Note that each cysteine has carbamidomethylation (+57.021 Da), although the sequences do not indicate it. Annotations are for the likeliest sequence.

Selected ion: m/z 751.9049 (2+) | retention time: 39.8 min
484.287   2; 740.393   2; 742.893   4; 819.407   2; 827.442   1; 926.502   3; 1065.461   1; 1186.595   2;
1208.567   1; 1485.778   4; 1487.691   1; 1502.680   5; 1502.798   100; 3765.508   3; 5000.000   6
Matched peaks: [(484.287, "b4"), (740.393, "b6"), (827.442, "b7"), (926.502, "b8"), (1186.595, "b10"), (742.893, "precursor-18^2+"), (1502.798, "precursor")]
Putative IDs: {"RVLDQQSVMEGLK": "90%"}
Mods: none
Monoisotopic mass: 1501.7923 Da
Precursor mass error: +2.0 ppm
Intensity explained: 83%
Cleavages seen: 5 of 12
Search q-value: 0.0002
Measured neutral mass: 1501.795 Da

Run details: Sample: Adineta vaga. Sample details: material: whole animal soluble protein extract. Enzyme used for proteolysis: trypsin. Acquisition was done on timsTOF Pro.